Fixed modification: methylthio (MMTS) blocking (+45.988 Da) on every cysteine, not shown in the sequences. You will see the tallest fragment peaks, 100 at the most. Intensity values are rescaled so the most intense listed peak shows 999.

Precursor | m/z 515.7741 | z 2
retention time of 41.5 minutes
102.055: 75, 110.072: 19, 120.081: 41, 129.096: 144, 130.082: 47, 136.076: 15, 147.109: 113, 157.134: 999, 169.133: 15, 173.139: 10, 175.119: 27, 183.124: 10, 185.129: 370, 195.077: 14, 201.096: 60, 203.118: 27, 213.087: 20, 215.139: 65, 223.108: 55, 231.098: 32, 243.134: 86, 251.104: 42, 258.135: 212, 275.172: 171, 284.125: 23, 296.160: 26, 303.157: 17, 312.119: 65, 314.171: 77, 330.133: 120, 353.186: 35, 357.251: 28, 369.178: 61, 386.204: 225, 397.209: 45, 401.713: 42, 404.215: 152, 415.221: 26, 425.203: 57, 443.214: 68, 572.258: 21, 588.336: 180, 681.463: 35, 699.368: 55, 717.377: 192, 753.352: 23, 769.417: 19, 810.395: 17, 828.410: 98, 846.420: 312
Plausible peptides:
- ALEEAIEQK, 99%
PTMs: none
Cleavages seen: 5 of 8
Taxon: Gallus gallus
Order not fixed by the main ion series: A1-L2, A5-I6, Q8-K9
Peak labels:
ion	m/z
immonium E	102.055
a2	157.134
b2	185.129
internal LE-CO	215.139
internal LE	243.134
y2	275.172
b3-H2O	296.160
internal EEA-H2O	312.119
b3	314.171
internal EEA	330.133
y3-H2O	386.204
y3	404.215
a4	415.221
b4-H2O	425.203
b4	443.214
y5	588.336
y6-H2O	699.368
y6	717.377
y7-H2O	828.410
y7	846.420

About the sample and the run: The sample material stems from Gallus gallus. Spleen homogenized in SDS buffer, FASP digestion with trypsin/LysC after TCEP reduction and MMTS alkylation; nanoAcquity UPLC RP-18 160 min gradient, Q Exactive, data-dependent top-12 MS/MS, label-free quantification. Experimental condition: strain: specific-pathogen-free White Leghorn; material: spleen; time: 4 days post-infection. Digested with trypsin. Spectra from Q Exactive.